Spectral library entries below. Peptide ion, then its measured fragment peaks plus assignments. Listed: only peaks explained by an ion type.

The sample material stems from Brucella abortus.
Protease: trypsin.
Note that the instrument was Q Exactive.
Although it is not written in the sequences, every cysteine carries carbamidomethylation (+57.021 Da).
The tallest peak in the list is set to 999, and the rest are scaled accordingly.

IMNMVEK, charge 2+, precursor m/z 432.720
129.1028 127 y1-H2O
130.0867 50 y1-NH3
147.1133 189 y1
217.1375 782 a2
245.1324 90 b2
276.1564 346 y2
345.1591 340 int NMV
359.1764 40 b3
375.2247 311 y3
377.1320 413 int MNM
474.2046 44 int NMVE
476.2029 112 int MNMV
603.2825 132 y5-NH3
620.3082 638 y5
734.3233 28 y6-NH3
751.3486 999 y6
Assignment confidence: 99%

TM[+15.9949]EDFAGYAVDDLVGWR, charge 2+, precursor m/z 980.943
249.0909 159 b2
418.2191 180 y3
493.1644 209 b4
630.3712 204 y5
745.3975 207 y6
959.4824 185 y8
1030.5221 691 y9
1193.5958 267 y10
1250.6190 920 y11
1321.6532 999 y12
1468.7256 197 y13
1712.7592 224 y15
Assignment confidence: 99%

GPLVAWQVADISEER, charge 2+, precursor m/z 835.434
127.0873 118 a2
155.0817 324 b2
159.0922 226 W immonium
175.1190 160 y1
183.1499 43 int PL-CO
211.1445 61 int PL
240.1713 173 a3
250.1563 33 b3-H2O
258.1236 39 int AW
268.1660 494 b3
304.1623 39 y2
315.1436 38 int WQ
367.2348 110 b4
410.2760 101 a5
438.2733 122 b5
520.2383 106 y4
596.3593 38 a6
624.3473 50 b6
633.3215 252 y5
819.3795 351 y7
918.4541 500 y8
1028.4939 37 y9-H2O
1029.4833 156 y9-NH3
1046.5131 404 y9
1232.5963 780 y10
1303.6305 999 y11
1402.6888 199 y12
Assignment confidence: 99%